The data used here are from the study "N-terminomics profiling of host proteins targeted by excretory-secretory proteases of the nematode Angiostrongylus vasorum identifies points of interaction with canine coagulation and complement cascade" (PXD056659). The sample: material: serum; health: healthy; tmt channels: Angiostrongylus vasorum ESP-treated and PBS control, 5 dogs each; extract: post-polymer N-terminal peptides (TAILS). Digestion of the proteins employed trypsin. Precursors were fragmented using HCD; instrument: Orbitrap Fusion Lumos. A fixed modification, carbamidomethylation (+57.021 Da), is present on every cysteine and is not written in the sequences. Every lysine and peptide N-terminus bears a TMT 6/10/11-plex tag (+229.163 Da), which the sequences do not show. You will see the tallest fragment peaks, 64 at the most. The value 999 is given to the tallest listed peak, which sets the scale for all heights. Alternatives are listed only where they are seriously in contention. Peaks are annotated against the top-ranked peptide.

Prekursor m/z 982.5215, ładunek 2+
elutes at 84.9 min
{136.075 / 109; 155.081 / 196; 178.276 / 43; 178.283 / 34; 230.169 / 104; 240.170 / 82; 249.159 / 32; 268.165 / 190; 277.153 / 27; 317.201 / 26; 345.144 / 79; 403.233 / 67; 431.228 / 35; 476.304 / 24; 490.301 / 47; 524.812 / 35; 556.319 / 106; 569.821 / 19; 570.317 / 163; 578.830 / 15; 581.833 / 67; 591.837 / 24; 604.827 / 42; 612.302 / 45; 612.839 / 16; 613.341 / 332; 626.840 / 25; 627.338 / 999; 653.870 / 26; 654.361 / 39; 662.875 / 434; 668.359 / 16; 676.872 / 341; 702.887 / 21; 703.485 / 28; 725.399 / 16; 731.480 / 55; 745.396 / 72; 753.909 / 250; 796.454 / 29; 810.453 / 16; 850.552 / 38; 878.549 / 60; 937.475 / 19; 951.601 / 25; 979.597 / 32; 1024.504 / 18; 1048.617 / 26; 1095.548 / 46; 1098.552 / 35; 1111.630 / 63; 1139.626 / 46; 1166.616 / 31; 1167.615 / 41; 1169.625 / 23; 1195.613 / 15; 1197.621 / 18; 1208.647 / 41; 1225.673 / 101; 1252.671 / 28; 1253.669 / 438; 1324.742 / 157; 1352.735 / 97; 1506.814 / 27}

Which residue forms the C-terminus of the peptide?
Tyrosine (Y).

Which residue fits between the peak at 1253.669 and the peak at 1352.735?
The match is valine (V): gap 99.066, residue mass 99.068.

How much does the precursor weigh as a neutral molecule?
1963.028 Da; that is (m/z − 1.00728) times 2.

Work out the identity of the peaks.
- 345.14: y2
- 612.30: y5
- 317.20: b1
- 731.48: b3
- 878.55: b4
- 979.60: b5
- 1139.63: b6
- 570.32: b6^2+
- 1253.67: b7
- 627.34: b7^2+
- 1352.74: b8
- 676.87: b8^2+
- 725.40: b9^2+
- 1506.81: b10
- 753.91: b10^2+
- 810.45: b11^2+
- 668.36: b8-NH3^2+
- 745.40: b10-NH3^2+
- 703.49: a3
- 850.55: a4
- 951.60: a5
- 1111.63: a6
- 1225.67: a7
- 1324.74: a8
- 155.08: internal PG
- 249.16: internal IY-CO
- 268.17: internal PGI
- 277.15: internal IY
- 431.23: internal PGIY
- 136.08: imm. Y
- 230.17: cleaved tag

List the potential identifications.
SGKFTCNVPGIYY
Chance of being right: 0.99
Other possibilities: none close

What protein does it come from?
Adiponectin A (C1QB, J9P1G2, Canis lupus), residues 154 to 166; number of other genes with the same peptide: 1.